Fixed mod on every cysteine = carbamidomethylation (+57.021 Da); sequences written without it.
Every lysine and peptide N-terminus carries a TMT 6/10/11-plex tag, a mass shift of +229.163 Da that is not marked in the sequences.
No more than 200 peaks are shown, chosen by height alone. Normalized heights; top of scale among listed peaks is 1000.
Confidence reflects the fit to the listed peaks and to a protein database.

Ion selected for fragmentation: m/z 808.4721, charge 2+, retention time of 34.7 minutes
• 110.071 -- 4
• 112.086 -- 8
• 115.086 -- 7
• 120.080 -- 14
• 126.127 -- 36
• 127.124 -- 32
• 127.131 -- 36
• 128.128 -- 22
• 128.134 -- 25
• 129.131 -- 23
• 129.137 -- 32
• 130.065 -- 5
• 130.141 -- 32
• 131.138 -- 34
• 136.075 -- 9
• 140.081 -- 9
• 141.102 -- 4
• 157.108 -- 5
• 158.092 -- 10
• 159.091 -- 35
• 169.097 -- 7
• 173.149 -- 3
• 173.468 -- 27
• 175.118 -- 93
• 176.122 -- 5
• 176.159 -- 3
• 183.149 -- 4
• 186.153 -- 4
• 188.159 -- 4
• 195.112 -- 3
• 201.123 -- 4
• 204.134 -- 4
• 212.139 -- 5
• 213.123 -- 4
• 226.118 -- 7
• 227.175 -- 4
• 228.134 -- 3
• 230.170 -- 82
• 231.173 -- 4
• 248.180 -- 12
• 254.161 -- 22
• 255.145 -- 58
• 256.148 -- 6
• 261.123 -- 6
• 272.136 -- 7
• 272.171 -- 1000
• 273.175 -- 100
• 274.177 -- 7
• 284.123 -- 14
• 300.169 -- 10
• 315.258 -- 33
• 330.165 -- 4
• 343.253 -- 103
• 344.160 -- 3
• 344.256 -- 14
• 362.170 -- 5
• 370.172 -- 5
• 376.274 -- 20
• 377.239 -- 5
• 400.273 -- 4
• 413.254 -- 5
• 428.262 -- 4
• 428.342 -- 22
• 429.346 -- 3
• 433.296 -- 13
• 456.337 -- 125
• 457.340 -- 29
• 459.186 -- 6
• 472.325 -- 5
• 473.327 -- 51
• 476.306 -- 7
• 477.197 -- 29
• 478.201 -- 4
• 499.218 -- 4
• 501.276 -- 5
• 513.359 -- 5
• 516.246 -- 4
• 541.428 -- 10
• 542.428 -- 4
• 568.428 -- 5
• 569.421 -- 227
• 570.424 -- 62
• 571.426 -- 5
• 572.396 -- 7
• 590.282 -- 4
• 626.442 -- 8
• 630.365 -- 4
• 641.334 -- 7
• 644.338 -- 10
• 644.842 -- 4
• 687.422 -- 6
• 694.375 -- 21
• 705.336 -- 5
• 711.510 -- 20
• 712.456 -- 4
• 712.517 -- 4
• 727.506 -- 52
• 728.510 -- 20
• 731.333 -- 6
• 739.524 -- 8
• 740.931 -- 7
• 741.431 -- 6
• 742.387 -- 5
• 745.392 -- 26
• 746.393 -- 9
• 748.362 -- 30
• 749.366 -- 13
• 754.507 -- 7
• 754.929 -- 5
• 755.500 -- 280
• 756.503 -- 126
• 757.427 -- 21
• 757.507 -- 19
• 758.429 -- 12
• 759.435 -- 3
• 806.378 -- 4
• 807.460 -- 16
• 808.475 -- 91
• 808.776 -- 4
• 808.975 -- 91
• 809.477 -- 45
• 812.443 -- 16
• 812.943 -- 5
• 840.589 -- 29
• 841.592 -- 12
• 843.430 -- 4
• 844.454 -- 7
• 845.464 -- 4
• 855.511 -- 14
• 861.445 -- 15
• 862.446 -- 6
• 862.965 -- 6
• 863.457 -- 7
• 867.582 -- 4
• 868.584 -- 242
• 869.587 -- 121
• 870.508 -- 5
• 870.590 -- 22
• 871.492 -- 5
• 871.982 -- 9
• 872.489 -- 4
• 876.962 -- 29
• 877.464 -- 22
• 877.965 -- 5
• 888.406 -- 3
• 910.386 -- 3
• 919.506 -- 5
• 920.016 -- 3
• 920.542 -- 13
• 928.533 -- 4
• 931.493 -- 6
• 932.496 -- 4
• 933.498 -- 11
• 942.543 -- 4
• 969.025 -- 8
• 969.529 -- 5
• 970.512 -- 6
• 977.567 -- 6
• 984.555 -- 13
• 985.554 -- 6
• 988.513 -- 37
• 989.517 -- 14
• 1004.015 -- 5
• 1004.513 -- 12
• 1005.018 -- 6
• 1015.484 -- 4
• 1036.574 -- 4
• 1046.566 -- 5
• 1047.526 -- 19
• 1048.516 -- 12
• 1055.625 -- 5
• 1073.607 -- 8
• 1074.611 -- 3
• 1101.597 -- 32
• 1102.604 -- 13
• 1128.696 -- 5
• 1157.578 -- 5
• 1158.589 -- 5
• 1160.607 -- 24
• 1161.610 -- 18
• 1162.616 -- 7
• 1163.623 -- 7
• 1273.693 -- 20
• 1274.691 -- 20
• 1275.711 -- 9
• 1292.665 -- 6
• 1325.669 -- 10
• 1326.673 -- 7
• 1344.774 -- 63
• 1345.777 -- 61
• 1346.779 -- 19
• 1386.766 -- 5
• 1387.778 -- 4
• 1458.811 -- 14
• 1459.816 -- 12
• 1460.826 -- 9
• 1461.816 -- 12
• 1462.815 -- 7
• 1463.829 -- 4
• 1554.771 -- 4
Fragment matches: immonium R-17 (112.086); reporter ion (126.127); reporter ion (127.124); reporter ion (127.131); reporter ion (128.128); reporter ion (128.134); reporter ion (129.131); reporter ion (129.137); reporter ion (130.141); reporter ion (131.138); immonium Y (136.075); y1-18 (157.108); y1-17 (158.092); immonium W (159.091); y1 (175.118); y1 M+1 (176.122); int IL (227.175); whole tag (230.170); whole tag M+1 (231.173); y2-18 (254.161); y2-17 (255.145); y2-17 M+1 (256.148); int PY (261.123); y2 (272.171); y2 M+1 (273.175); y2 M+2 (274.177); int LW (300.169); a1 (315.258); b1 (343.253); int PYT-18 (344.160); b1 M+1 (344.256); int PYT (362.170); y3-17 (370.172); int ILW (413.254); a2 (428.342); a2 M+1 (429.346); b2 (456.337); b2 M+1 (457.340); int PYTD (477.197); int PYTD M+1 (478.201); a3 (541.428); a3 M+1 (542.428); b3 (569.421); b3 M+1 (570.424); b3 M+2 (571.426); a4 (727.506); a4 M+1 (728.510); y6-17 (731.333); y6 (748.362); y6 M+1 (749.366); b4 (755.500); b4 M+1 (756.503); b4 M+2 (757.507); precursor^2 (808.475); precursor^2 M+1 (808.975); precursor^2 M+2 (809.477); a5 (840.589); a5 M+1 (841.592); y7-18 (843.430); y7 (861.445); y7 M+1 (862.446); b5 (868.584); b5 M+1 (869.587); b5 M+2 (870.590); y8 (1047.526); b7 (1128.696); y9 (1160.607); y9 M+1 (1161.610); y9 M+2 (1162.616); y9 M+3 (1163.623); y10 (1273.693); y10 M+1 (1274.691); b9 (1344.774); b9 M+1 (1345.777); b9 M+2 (1346.779)
Top candidate: LILWIPYTDPR, probability 99%
Mods: only the fixed ones
Chemical formula: C76[13C]4H123N16[15N]O18
Calculated mass: 1614.9337 Da
Intensity explained: 79%
Protein match: Xaa-Pro aminopeptidase (CTHT_0024740, G0S5L9)
Position in protein: 139-149
Protein's organism: Chaetomium thermophilum
Precursor neutral mass: 1614.930 Da
Order taken from the database: P6-Y7, T8-D9

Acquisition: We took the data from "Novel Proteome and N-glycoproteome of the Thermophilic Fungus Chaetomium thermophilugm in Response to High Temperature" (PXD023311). Organism: Thermochaetoides thermophila. Sample details: strain: CGMCC 3.17990; material: mycelium; medium: CCM medium; time: 3 days growth; temperature: 30, 50 and 55 °C mixed in one TMT set; fraction: 17. Digestion protease: trypsin. Tandem mass spectra were obtained on Q Exactive Plus by means of HCD fragmentation.